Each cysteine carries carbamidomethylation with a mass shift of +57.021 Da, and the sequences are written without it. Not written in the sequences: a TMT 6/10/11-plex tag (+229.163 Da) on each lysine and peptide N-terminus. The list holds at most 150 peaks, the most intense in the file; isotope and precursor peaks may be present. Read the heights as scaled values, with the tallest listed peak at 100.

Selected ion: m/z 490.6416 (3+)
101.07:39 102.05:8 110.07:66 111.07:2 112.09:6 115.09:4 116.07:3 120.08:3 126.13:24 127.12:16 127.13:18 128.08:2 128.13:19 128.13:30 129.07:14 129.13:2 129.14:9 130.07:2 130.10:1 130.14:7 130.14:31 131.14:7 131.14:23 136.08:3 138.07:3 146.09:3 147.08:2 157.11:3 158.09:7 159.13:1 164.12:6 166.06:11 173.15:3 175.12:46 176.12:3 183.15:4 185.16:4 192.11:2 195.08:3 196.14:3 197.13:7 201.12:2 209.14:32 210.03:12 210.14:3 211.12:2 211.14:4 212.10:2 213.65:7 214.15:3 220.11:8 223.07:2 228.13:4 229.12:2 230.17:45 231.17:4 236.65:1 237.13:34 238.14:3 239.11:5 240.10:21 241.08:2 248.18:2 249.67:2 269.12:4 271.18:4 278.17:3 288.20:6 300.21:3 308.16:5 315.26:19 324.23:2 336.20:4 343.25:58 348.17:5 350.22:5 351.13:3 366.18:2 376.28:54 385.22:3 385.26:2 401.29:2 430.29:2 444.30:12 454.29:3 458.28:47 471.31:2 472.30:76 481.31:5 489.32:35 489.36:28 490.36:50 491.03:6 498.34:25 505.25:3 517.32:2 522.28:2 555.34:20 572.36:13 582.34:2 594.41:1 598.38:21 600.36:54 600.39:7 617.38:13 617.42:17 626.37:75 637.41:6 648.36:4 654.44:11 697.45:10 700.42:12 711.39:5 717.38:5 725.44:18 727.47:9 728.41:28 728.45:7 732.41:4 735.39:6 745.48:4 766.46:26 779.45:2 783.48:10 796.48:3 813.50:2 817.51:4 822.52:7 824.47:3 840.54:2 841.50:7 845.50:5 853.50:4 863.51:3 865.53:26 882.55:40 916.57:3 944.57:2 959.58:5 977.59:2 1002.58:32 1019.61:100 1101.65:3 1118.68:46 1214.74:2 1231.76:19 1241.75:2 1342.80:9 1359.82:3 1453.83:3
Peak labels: Q immonium (101.07), reporter (126.13), reporter (127.12), reporter (127.13), reporter (128.13), reporter (128.13), reporter (129.13), reporter (129.14), reporter (130.14), reporter (130.14), reporter (131.14), reporter (131.14), whole tag (230.17), whole tag isotope (231.17), a(1) (315.26), b(1) (343.25), y(1) (376.28), a(2) (430.29), b(2) (458.28), b(3) (555.34), a(4) (598.38), y(3)-NH3 (600.39), y(3) (617.42), b(4) (626.37), a(5) (697.45), b(5) (725.44), y(4)-H2O (727.47), y(4)-NH3 (728.45), y(4) (745.48), b(6) (853.50)
Interpretation: LDPAVQQLK (99%)
Modified residues: only the fixed ones | Chemical formula: C61[13C]8H118N14[15N]2O18 | Calculated mass: 1468.9019 Da | Mass error: +0.7 ppm | Intensity explained: 35% | Bond coverage: 7 of 8 | Source protein: Keratin, type II cytoskeletal 80 (KRT80, Q6KB66) | Residues: 72-80 | Order not fixed by the main ion series: Q7-L8

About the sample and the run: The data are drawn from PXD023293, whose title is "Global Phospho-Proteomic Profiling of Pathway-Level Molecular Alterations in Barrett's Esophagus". The sample was obtained from Homo sapiens. Sample conditions: material: esophageal biopsy; multiplexed: Barrett's esophagus, paired adjacent normal and non-Barrett's control biopsies. Digestion: trypsin. Instrument | Q Exactive HF-X. Fragment m/z values are singly charged equivalents where a charge could be assigned, and as recorded otherwise.